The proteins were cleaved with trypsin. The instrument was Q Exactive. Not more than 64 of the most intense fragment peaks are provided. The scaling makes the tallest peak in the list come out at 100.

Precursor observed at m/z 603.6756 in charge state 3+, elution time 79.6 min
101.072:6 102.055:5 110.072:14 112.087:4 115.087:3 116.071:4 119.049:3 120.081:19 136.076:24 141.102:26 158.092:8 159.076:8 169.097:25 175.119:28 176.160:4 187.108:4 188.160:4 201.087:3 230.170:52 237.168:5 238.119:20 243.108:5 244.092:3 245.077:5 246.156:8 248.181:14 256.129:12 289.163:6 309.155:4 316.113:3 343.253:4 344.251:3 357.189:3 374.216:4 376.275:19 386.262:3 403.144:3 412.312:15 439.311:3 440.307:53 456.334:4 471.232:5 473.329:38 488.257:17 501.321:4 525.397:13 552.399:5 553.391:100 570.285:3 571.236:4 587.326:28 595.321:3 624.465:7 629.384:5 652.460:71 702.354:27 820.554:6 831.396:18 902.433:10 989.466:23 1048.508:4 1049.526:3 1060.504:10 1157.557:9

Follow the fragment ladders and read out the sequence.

A neutral mass of 1808.005 Da follows from the precursor at m/z 603.6756 with charge 3+.

We read the y series from the C-terminus, starting from water plus a proton (19.018):
y1 175.119: +156.101 = R
y2 246.156: +71.037 = A
y3 374.216: +128.060 = Q
y4 488.257: +114.041 = N
y5 587.326: +99.069 = V
y6 702.354: +115.028 = D
y7 831.396: +129.042 = E
y8 902.433: +71.037 = A
y9 989.466: +87.033 = S
y10 1060.504: +71.038 = A
y11 1157.557: +97.053 = P
From the last y ion to the intact peptide (MH+): 651.46 = an unassigned stretch

The b-ion series, read from the N-terminus, with a start of 1.007 (one proton):
b2 440.307: +439.300 = a gap that may be L/I + P, after taking off the terminal +229.16 (this step gives no order)
b3 553.391: +113.084 = L/I
b4 652.460: +99.069 = V
b6 820.554: +168.094 = a gap that may be A + P (this step gives no order)

From these steps alone: (439.300 Da)LVPASAEDVNQAR. L = Leu or Ile.

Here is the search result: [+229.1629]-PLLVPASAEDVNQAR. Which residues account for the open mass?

- [+229.1629]-PL: calculated 439.300, observed 439.300
The peptide's calculated mass is 1808.000 Da.

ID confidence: 0.99
Ion assignments: 175.119 y1+ | 246.156 y2+ | 374.216 y3+ | 488.257 y4+ | 587.326 y5+ | 702.354 y6+ | 831.396 y7+ | 902.433 y8+ | 989.466 y9+ | 1060.504 y10+ | 1157.557 y11+ | 440.307 b2+ | 553.391 b3+ | 652.460 b4+ | 820.554 b6+ | 158.092 y1-NH3+ | 357.189 y3-NH3+ | 471.232 y4-NH3+ | 412.312 a2+ | 525.397 a3+ | 624.465 a4+ | 141.102 int. PA-CO | 159.076 int. AS | 169.097 int. PA | 201.087 int. AE | 238.119 int. PAS-H2O | 243.108 int. NQ | 245.077 int. ED | 256.129 int. PAS | 316.113 int. AED | 403.144 int. SAED | 571.236 int. PASAED | 101.072 imm(Q) | 102.055 imm(E) | 112.087 imm(R-NH3) | 230.170 tag ion